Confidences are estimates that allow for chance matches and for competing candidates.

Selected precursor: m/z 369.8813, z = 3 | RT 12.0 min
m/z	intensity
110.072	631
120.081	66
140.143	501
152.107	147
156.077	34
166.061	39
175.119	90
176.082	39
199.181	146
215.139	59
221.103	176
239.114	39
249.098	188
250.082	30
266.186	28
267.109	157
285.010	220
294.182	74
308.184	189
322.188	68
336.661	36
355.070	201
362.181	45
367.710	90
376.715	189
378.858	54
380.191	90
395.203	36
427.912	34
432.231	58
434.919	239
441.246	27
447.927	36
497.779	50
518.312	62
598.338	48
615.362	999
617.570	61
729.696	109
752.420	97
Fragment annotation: 110.07 is H immonium; 120.08 is F immonium; 175.12 is y1; 199.18 is a2; 239.11 is EH-CO internal; 249.10 is EH-H2O internal; 266.19 is PK[Crotonyl]-CO internal; 267.11 is EH internal; 294.18 is PK[Crotonyl] internal; 308.18 is y4++; 322.19 is y2; 362.18 is LEH-H2O internal; 376.72 is y5++; 380.19 is LEH internal; 432.23 is y6-H2O++; 497.78 is y7++; 518.31 is y3; 598.34 is y4-NH3; 615.36 is y4; 752.42 is y5
ID: LLEHPK[Crotonyl]FR (prob. 99%)
Mods: crotonylation on K6; Molecular formula: C53H82N14O12; Calculated mass: 1106.6237 Da; Mass error: -1.4 ppm; Intensity explained: 60%; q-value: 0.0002; Protein's organism: Escherichia coli

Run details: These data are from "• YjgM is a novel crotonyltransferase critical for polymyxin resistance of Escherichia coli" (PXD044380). Species: Escherichia coli. Experimental condition: material: whole-cell protein; genotype: wild type; extract: crotonyl-lysine peptide enrichment. Digestion enzyme: trypsin. Acquisition details: instrument Q Exactive, fragmentation HCD.